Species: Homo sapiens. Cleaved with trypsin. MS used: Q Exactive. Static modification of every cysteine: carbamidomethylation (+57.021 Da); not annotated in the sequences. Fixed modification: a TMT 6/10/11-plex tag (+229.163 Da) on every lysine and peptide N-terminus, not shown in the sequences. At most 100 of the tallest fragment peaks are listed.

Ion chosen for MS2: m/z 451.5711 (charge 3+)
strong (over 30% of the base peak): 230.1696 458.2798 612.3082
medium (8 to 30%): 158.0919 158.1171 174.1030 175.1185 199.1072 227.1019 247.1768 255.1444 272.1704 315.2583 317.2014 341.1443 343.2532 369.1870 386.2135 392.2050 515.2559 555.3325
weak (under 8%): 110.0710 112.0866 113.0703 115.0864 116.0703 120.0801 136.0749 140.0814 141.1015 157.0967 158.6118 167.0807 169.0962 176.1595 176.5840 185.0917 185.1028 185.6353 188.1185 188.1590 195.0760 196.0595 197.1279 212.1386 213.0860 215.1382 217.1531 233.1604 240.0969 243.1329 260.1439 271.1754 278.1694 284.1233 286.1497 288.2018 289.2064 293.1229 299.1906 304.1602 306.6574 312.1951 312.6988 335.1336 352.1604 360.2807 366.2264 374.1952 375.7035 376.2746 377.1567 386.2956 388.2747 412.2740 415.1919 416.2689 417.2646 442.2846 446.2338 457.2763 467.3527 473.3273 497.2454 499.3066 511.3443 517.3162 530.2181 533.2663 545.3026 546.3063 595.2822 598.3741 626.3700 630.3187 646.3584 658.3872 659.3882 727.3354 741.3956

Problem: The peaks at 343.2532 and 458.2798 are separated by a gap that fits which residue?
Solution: Gap of 115.0266 observed, consistent with residue mass 115.0269 for aspartate (D).

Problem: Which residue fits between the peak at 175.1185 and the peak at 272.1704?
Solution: The spacing comes out at 97.0519. That corresponds to proline (P), residue mass 97.0528.

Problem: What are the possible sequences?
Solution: LDPADPENPR
Posterior probability: 0.99
Competing matches: none in contention

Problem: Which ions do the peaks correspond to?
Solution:
ion	m/z
y1	175.1185
y2	272.1704
y3	386.2135
y4	515.2559
y5	612.3082
y5^2+	306.6574
y6	727.3354
b1	343.2532
b2	458.2798
b3	555.3325
b4	626.3700
b5	741.3956
y1-NH3	158.0919
y2-NH3	255.1444
y3-NH3	369.1870
y4-H2O	497.2454
y5-NH3	595.2822
a1	315.2583
a4	598.3741
int(PA-CO)	141.1015
int(PA)	169.0962
int(DP-CO)	185.0917
int(PE-CO)	199.1072
int(DP)	213.0860
int(PE)	227.1019
int(DPA)	284.1233
int(PEN)	341.1443
immonium R-NH3	112.0866
intact tag	230.1696